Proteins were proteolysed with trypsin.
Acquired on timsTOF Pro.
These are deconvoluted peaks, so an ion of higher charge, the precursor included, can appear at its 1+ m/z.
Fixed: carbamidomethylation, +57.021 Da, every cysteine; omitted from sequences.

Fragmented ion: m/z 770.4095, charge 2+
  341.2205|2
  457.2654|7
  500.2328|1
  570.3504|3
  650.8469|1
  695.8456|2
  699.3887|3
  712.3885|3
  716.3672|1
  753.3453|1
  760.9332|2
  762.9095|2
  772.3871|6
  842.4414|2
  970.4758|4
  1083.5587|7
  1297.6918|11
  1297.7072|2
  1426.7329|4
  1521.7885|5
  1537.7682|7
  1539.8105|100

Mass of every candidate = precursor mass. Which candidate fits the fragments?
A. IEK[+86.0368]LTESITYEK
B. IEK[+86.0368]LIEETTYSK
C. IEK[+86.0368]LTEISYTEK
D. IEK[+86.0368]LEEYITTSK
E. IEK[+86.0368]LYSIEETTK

Answer: D
b and y ions that find a matching peak: 6 for A, 6 for B, 6 for C, 8 for D and 6 for E.

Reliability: 90%
Annotation:
* 1539.8105 = prec
* 1297.6918 = y10
* 457.2654 = b3
* 1083.5587 = y9
* 970.4758 = y8
* 1426.7329 = y11
* 699.3887 = b5
* 712.3885 = y6
* 570.3504 = b4